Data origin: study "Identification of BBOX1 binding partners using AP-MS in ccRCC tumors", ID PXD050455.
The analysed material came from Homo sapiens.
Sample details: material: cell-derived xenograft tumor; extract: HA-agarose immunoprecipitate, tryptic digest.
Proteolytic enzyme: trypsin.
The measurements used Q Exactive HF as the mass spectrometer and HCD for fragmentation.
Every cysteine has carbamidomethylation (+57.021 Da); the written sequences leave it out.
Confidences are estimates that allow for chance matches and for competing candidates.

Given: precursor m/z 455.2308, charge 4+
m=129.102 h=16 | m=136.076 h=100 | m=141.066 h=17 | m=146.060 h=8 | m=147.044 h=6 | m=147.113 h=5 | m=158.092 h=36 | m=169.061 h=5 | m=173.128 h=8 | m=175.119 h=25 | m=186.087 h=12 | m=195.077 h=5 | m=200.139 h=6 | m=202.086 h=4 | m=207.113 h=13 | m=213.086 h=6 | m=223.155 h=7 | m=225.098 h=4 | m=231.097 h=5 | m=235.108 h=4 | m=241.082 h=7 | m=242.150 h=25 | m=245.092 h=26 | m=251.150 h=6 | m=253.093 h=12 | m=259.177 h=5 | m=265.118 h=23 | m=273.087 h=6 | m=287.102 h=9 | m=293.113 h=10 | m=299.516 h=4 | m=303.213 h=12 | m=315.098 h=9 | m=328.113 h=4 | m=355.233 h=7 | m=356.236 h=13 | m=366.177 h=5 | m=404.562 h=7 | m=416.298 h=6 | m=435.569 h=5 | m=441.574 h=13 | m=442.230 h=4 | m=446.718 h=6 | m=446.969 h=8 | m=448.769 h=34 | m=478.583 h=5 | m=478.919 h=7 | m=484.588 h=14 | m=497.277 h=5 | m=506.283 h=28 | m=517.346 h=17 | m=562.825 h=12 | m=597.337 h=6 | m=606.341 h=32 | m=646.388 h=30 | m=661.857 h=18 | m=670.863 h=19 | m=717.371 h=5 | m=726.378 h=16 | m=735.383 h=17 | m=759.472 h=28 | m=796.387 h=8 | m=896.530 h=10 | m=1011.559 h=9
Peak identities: 175.119 is y1 +R; 303.213 is y2 +K; 416.298 is y3 +L; 517.346 is y4 +T; 259.177 is y4++; 646.388 is y5 +E; 759.472 is y6 +L; 896.530 is y7 +H; 448.769 is y7++; 299.516 is y7+++; 1011.559 is y8 +D; 506.283 is y8++; 562.825 is y9++ +L; 606.341 is y10++ +S; 404.562 is y10+++; 670.863 is y11++ +E; 735.383 is y12++ +E; 186.087 is b2 +NA; 200.139 is y3-NH3++; 497.277 is y8-H2O++; 597.337 is y10-H2O++; 661.857 is y11-H2O++; 726.378 is y12-H2O++; 169.061 is b2-NH3; 158.092 is a2; 207.113 is internal AY-CO; 213.086 is internal ET-H2O; 223.155 is internal HL-CO; 225.098 is internal DH-CO; 231.097 is internal ET; 235.108 is internal AY; 251.150 is internal HL; 253.093 is internal DH; 265.118 is internal YE-CO; 293.113 is internal YE; 366.177 is internal LDH; 136.076 is imm Y
Top candidate: NAYEESLDHLETLKR
Est. probability: 99%
PTMs: none
Precursor error: -0.8 ppm
Intensity explained: 70%
Cleavages seen: 13 of 14
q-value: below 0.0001
Taxon: Homo sapiens
Measured neutral mass: 1816.894 Da
Residues whose order the peaks leave open: N1-A2